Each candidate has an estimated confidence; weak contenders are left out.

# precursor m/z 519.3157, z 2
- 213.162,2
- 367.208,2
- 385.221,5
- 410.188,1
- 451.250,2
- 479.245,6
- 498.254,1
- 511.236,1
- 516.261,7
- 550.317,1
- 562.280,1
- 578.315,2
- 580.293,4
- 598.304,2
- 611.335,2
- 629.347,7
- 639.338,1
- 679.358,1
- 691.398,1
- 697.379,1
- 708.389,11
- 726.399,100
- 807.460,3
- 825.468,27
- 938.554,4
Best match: VLVPLMHTK, likely or VLVPIMHTK, unlikely
I/L variants: identical fragment masses.
Measured neutral mass: 1036.617 Da
Peak assignments (best match):
726.40 → y6
825.47 → y7
708.39 → y6-H2O
629.35 → y5
516.26 → y4
479.25 → int(PLMH)
385.22 → y3
580.29 → int(PLMHT)
938.55 → y8
807.46 → y7-H2O
611.34 → y5-H2O
213.16 → b2
367.21 → y3-H2O
498.25 → y4-H2O

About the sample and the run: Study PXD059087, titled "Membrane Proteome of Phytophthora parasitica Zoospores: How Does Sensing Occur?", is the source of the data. The sample comes from Phytophthora nicotianae. Digestion: trypsin. MS instrument: timsTOF Pro.